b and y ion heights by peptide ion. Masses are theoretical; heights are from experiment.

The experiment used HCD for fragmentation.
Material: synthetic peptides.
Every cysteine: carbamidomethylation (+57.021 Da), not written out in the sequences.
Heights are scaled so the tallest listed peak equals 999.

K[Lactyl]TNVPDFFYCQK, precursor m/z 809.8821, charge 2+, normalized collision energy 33
147.11	549	y1
275.17	164	y2
302.17	784	b2
416.21	999	b3
515.28	252	b4

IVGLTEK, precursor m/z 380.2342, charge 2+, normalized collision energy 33
147.11	427	y1
213.16	174	b2
270.18	55	b3
276.16	284	y2
377.20	545	y3
490.29	95	y4
547.31	999	y5
646.38	510	y6

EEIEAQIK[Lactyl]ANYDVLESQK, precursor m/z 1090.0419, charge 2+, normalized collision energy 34
147.11	728	y1
259.09	910	b2
362.20	536	y3
372.18	426	b3
491.25	340	y4
604.33	531	y5
700.31	174	b6
703.40	250	y6
813.40	173	b7
818.43	158	y7
981.49	235	y8
1095.53	582	y9
1166.57	999	y10
1366.68	870	y11
1479.77	477	y12

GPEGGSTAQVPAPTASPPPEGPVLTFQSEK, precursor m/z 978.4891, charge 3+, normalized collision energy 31
147.11	75	y1
276.16	26	y2
284.12	20	b3
363.19	71	y3
398.17	9	b5
485.20	86	b6
491.25	13	y4
586.25	35	b7
638.31	36	y5
666.35	131	y12(2+)
714.87	349	y13(2+)
739.36	74	y6
763.40	999	y14(2+)
785.34	70	b9
806.91	14	y15(2+)
852.45	103	y7
884.41	97	b10
951.51	13	y8
981.46	6	b11
1025.53	15	y20(2+)
1048.57	56	y9
1052.50	81	b12
1105.59	48	y10
1234.63	43	y11
1268.65	42	y25(2+)
1331.68	26	y12
1408.67	89	b16
1428.74	212	y13
1525.79	144	y14

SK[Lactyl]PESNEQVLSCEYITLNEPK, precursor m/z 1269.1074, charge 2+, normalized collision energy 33
147.11	258	y1
244.17	581	y2
288.16	536	b2
701.38	999	y6

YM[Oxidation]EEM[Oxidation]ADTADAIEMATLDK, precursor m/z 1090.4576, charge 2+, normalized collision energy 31
147.11	227	y1
262.14	421	y2
311.11	860	b2
375.22	473	y3
440.15	287	b3
476.27	999	y4
547.31	400	y5
569.19	337	b4
678.35	359	y6
716.23	259	b5
787.26	152	b6
807.39	721	y7
902.29	157	b7
920.48	296	y8
991.51	219	y9
1003.34	72	b8
1074.38	65	b9
1106.54	519	y10
1177.58	534	y11
1260.44	26	b11
1278.62	598	y12
1373.52	74	b12
1393.65	969	y13
1464.69	422	y14
1611.72	495	y15
1740.77	107	y16
1869.81	61	y17

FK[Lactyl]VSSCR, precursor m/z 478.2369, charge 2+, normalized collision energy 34
175.12	349	y1
311.17	48	b5(2+)
348.19	999	b2
447.26	137	b3

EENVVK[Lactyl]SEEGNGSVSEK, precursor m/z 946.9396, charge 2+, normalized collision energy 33
147.11	269	y1
259.09	73	b2
276.16	128	y2
363.19	623	y3
373.14	999	b3
462.26	222	y4
906.42	29	y9
1520.74	125	y14

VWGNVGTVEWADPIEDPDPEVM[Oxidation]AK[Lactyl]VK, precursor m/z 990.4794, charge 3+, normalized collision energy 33
147.11	96	y1
246.18	93	y2
286.15	183	b2
343.18	51	b3
446.30	127	y3
457.22	183	b4
495.27	873	y8(2+)
517.33	180	y4
552.78	48	y9(2+)
556.29	203	b5
601.31	244	y10(2+)
613.31	37	b6
658.82	71	y11(2+)
664.37	280	y5
714.36	100	b7
763.44	200	y6
813.43	112	b8
828.41	96	y14(2+)
892.48	99	y7
942.47	129	b9
989.53	999	y8
1104.56	181	y9
1128.54	78	y19(2+)
1128.55	78	b10
1199.58	61	b11
1201.61	872	y10
1314.61	165	b12
1316.64	284	y11
1445.68	272	y12
1558.77	45	y13
1655.82	70	y14

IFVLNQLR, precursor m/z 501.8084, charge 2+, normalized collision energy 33
175.12	421	y1
261.16	438	b2
288.20	85	y2
360.23	64	b3
416.26	31	y3
530.30	314	y4
643.39	622	y5
742.46	999	y6
889.53	368	y7